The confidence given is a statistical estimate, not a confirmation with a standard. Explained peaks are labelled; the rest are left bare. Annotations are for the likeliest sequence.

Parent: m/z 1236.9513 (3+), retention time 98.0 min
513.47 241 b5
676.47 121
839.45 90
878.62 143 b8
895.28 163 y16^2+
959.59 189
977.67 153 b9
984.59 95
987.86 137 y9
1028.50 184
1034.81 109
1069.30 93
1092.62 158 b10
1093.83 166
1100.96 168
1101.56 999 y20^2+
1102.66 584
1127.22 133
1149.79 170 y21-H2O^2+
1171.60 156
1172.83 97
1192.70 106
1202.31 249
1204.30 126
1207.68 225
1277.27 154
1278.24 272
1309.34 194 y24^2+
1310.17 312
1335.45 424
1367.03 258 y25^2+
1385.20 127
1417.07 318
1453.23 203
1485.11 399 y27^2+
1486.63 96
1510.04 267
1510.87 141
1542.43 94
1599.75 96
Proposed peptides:
1) ISIQADLHVDM[Oxidation]GPDGNLQLLTSAC[Carbamidomethyl]RPTVQAQSTR: good, 90%
Mods: oxidation on M11 and carbamidomethylation on C24; Precursor error: -1.0 ppm; Intensity explained: 36%; Cleavages seen: 8 of 33; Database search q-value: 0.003; Protein: OvoglobulinG2 type AA (G2, I0J172); Position in protein: 107-140; Neutral mass: 3707.832 Da; Stretches of unproven order: I1-A5, D6-L7, M11-D14, G15-Q18, L19-R25, P26-R34

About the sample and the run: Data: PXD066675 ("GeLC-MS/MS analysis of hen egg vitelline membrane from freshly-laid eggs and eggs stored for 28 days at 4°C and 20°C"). Origin (species): Gallus gallus. Conditions of this sample: strain: Lohmann Tradition laying hens; material: egg vitelline membrane; time: 28 days storage; treatment: storage at 4 °C. Cleaved with trypsin. What were the spectra measured on? LTQ Orbitrap Velos. Fragment tolerance: 0.5 m/z.